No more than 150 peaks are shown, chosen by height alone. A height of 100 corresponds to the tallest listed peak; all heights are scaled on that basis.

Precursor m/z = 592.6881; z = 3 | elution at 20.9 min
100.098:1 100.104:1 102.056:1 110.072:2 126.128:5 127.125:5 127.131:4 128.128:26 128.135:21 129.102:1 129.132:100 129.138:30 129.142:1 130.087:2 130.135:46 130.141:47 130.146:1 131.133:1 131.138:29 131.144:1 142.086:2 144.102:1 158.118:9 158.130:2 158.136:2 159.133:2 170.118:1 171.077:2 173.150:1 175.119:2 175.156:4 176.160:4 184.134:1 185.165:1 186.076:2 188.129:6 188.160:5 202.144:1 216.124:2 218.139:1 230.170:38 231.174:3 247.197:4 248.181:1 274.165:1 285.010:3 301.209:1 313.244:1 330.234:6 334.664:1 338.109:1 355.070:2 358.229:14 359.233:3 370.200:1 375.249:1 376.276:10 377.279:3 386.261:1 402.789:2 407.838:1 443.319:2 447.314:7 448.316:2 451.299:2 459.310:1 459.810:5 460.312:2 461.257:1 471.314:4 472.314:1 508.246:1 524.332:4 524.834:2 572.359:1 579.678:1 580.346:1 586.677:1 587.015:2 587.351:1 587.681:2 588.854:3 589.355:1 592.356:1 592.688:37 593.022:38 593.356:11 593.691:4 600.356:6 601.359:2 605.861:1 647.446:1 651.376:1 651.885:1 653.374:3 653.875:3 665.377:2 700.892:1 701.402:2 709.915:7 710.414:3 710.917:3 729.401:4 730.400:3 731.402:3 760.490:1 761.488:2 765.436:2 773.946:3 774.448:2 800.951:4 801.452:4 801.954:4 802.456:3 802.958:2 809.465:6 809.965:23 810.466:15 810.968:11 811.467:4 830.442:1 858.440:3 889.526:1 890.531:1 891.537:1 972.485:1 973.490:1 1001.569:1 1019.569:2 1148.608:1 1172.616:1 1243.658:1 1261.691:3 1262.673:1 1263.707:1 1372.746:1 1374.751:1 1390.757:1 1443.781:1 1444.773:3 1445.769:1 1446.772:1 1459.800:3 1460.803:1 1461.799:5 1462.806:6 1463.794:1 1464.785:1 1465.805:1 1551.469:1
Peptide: (tmt)-QLEEENK(tmt)AK(tmt)
Conf.: very high
Modified residues: a TMT 6/10/11-plex tag on the N-terminus, a TMT 6/10/11-plex tag on K7 and a TMT 6/10/11-plex tag on K9; Theoretical neutral mass: 1775.0397 Da; Bonds covered: 8 of 8; Taxon: Mus musculus
Fragment ions: 102.056 imm E, 126.128 reporter, 127.125 reporter, 127.131 reporter, 128.128 reporter, 128.135 reporter, 129.132 reporter, 129.138 reporter, 129.142 reporter, 130.135 reporter, 130.141 reporter, 130.146 reporter, 131.133 reporter, 131.138 reporter, 131.144 reporter, 230.170 whole tag, 231.174 whole tag iso1, 330.234 a(1), 358.229 b(1), 359.233 b(1) iso1, 376.276 y(1), 377.279 y(1) iso1, 402.789 y(3) 2+, 443.319 a(2), 447.314 y(2), 448.316 y(2) iso1, 451.299 y(4)-NH3 2+, 459.810 y(4) 2+, 460.312 y(4) 2+ iso1, 471.314 b(2), 472.314 b(2) iso1, 524.332 y(5) 2+, 524.834 y(5) 2+ iso1, 572.359 a(3), 580.346 y(6)-NH3 2+, 587.015 parent-NH3 3+, 587.351 parent-NH3 3+ iso1, 587.681 parent-NH3 3+ iso2, 588.854 y(6) 2+, 589.355 y(6) 2+ iso1, 592.688 parent 3+, 593.022 parent 3+ iso1, 593.356 parent 3+ iso2, 593.691 parent 3+ iso3, 600.356 b(3), 601.359 b(3) iso1, 653.374 y(7) 2+, 653.875 y(7) 2+ iso1, 665.377 b(7) 2+, 700.892 b(8) 2+, 701.402 y(8)-NH3 2+, 709.915 y(8) 2+, 710.414 y(8) 2+ iso1, 710.917 y(8) 2+ iso2, 729.401 b(4), 730.400 b(4) iso1, 830.442 a(5), 858.440 b(5), 972.485 b(6), 973.490 b(6) iso1

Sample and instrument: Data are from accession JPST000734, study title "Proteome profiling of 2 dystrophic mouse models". Derived from Mus musculus. Sample details: strain: C57BL/6 background; material: tibialis anterior muscle; health: mixed: healthy and Duchenne muscular dystrophy models; time: 80 weeks of age; multiplexed genotypes: wild type, mdx, mdx52 (3 mice each); fraction: IEF fraction 72. Proteins were digested with trypsin. Precursors were fragmented using HCD; instrument: Q Exactive.